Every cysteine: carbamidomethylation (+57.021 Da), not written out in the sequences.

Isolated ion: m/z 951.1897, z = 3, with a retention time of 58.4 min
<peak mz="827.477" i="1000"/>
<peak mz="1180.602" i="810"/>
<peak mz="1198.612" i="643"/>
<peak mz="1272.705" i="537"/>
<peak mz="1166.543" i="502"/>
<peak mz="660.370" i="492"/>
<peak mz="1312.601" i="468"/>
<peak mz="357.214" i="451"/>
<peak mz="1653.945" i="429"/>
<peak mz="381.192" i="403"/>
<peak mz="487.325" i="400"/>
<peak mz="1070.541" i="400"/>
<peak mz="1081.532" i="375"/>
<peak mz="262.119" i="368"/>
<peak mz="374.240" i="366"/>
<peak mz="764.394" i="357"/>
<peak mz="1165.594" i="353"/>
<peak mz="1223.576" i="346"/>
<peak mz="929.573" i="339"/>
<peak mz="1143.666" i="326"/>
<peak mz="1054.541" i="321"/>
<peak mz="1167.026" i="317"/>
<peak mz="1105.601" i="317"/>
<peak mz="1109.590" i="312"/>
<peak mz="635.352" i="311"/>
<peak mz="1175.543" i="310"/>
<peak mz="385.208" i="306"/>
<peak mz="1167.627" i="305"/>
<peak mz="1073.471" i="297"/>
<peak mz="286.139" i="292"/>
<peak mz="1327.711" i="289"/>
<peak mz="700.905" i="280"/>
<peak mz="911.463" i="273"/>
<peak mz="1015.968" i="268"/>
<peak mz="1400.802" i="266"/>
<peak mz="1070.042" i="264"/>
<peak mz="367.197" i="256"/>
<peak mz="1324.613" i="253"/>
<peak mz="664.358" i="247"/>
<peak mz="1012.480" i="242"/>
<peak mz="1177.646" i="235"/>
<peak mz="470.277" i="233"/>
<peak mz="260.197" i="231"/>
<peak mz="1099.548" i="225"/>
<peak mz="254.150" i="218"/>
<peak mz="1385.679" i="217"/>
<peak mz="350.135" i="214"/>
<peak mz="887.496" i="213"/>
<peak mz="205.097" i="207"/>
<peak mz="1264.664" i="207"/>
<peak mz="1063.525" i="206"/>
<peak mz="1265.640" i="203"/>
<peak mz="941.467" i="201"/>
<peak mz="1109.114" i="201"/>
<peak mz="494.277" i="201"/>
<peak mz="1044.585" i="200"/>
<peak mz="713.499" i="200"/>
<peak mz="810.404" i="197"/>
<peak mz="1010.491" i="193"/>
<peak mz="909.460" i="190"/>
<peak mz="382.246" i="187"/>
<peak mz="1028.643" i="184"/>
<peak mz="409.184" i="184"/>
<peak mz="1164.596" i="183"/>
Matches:
1) IDGVLHEFSTVPGVKEDVTDLILNLK, 0.99
Mods: none
Elemental formula: C129H211N31O41
Theoretical neutral mass: 2850.5379 Da
Share of listed intensity explained: 53%
Bond coverage: 17 of 25
Source protein: DNA-directed RNA polymerase subunit alpha (rpoA, Q0RRP3)
Position in protein: 56-81
Protein's organism: Frankia alni
Observed mass: 2850.547 Da
Residues whose order the peaks leave open: I1-G3, S9-T10, P12-V14, T19-D20, L25-K26
Interpreted peaks:
<peak mz="827.477" i="1000"/> y15++
<peak mz="1180.602" i="810"/> b11-H2O
<peak mz="1198.612" i="643"/> b11
<peak mz="1272.705" i="537"/> y11
<peak mz="1166.543" i="502"/> ?
<peak mz="660.370" i="492"/> ?
<peak mz="1312.601" i="468"/> ?
<peak mz="357.214" i="451"/> y3-NH3
<peak mz="1653.945" i="429"/> y15
<peak mz="381.192" i="403"/> ?
<peak mz="487.325" i="400"/> y4
<peak mz="1070.541" i="400"/> b20++ iso1
<peak mz="1081.532" i="375"/> b10-H2O
<peak mz="262.119" i="368"/> ?
<peak mz="374.240" i="366"/> y3
<peak mz="764.394" i="357"/> b7
<peak mz="1165.594" i="353"/> ?
<peak mz="1223.576" i="346"/> ?
<peak mz="929.573" i="339"/> y8
<peak mz="1143.666" i="326"/> y10
<peak mz="1054.541" i="321"/> ?
<peak mz="1167.026" i="317"/> ?
<peak mz="1105.601" i="317"/> ?
<peak mz="1109.590" i="312"/> ?
<peak mz="635.352" i="311"/> b6
<peak mz="1175.543" i="310"/> ?
<peak mz="385.208" i="306"/> b4
<peak mz="1167.627" i="305"/> ?
<peak mz="1073.471" i="297"/> ?
<peak mz="286.139" i="292"/> b3
<peak mz="1327.711" i="289"/> ?
<peak mz="700.905" i="280"/> y12++
<peak mz="911.463" i="273"/> b8
<peak mz="1015.968" i="268"/> ?
<peak mz="1400.802" i="266"/> y12
<peak mz="1070.042" i="264"/> b20++
<peak mz="367.197" i="256"/> b4-H2O
<peak mz="1324.613" i="253"/> ?
<peak mz="664.358" i="247"/> ?
<peak mz="1012.480" i="242"/> ?
<peak mz="1177.646" i="235"/> y21++
<peak mz="470.277" i="233"/> ?
<peak mz="260.197" i="231"/> y2
<peak mz="1099.548" i="225"/> b10
<peak mz="254.150" i="218"/> internal-VPG
<peak mz="1385.679" i="217"/> ?
<peak mz="350.135" i="214"/> ?
<peak mz="887.496" i="213"/> ?
<peak mz="205.097" i="207"/> ?
<peak mz="1264.664" i="207"/> ?
<peak mz="1063.525" i="206"/> ?
<peak mz="1265.640" i="203"/> ?
<peak mz="941.467" i="201"/> ?
<peak mz="1109.114" i="201"/> y20++
<peak mz="494.277" i="201"/> ?
<peak mz="1044.585" i="200"/> y19++
<peak mz="713.499" i="200"/> y6
<peak mz="810.404" i="197"/> ?
<peak mz="1010.491" i="193"/> ?
<peak mz="909.460" i="190"/> ?
<peak mz="382.246" i="187"/> internal-PGVK
<peak mz="1028.643" i="184"/> y9
<peak mz="409.184" i="184"/> ?
<peak mz="1164.596" i="183"/> ?
Looks chimeric with: GFGFISVDGGGSDVFVHYSAIQMDGYK/3 at m/z 951.78, with 205.097 (b2), 262.119 (b3), 1012.480 (y9), 1175.543 (y10), 1312.601 (y11)

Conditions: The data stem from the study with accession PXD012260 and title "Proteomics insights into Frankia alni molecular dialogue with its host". Organism of origin: Frankia alni ACN14a. Recorded for this sample: strain: ACN14a. Proteins were cut into peptides with trypsin. Tandem mass spectra were obtained on Q Exactive.